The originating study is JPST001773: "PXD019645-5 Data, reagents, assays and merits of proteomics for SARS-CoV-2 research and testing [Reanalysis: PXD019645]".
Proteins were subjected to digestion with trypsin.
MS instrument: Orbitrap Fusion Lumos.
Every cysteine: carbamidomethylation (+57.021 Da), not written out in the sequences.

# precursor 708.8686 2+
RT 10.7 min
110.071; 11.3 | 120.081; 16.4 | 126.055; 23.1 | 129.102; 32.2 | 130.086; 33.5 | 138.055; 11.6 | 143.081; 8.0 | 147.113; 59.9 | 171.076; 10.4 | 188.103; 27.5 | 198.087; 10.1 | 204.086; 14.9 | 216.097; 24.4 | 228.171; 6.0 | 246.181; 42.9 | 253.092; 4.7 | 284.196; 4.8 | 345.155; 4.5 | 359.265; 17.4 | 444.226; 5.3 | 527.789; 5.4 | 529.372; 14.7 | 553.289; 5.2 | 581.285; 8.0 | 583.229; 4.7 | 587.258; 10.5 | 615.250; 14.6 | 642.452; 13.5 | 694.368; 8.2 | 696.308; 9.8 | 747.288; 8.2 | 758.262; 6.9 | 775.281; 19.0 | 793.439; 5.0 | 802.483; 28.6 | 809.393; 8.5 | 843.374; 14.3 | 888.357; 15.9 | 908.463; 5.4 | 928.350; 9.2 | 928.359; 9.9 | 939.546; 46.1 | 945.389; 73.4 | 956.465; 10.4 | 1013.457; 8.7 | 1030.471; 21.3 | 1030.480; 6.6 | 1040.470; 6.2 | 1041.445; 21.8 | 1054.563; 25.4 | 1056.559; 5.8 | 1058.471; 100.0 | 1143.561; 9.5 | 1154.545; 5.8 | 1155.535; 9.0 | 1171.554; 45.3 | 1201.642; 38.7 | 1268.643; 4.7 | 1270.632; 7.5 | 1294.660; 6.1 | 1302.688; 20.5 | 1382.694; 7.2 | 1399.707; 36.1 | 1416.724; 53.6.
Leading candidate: NTFDHCLGLLVK
Reliability: 99%
Calculated monoisotopic mass: 1415.7231 Da
Precursor mass error: -0.3 ppm
Matched intensity: 78%
Neutral mass: 1415.723 Da
Peak annotations:
mz,ion
110.071,Imm-H
120.081,Imm-F
129.102,y(1)-18
130.086,y(1)-17
147.113,y(1)
188.103,a(2)
198.087,b(2)-18
216.097,b(2)
228.171,y(2)-18
246.181,y(2)
253.092,internal DH
284.196,internal LGL
345.155,b(3)-18
359.265,y(3)
444.226,internal CLGL
527.789,y(9)^2+
529.372,y(5)
587.258,a(5)
615.250,b(5)
642.452,y(6)
747.288,a(6)
758.262,b(6)-17
775.281,b(6)
802.483,y(7)
888.357,b(7)
928.359,b(8)-17
939.546,y(8)
945.389,b(8)
1030.480,a(9)
1040.470,b(9)-18
1041.445,b(9)-17
1054.563,y(9)
1058.471,b(9)
1143.561,a(10)
1171.554,b(10)
1201.642,y(10)
1270.632,b(11)
1302.688,y(11)
1416.724,parent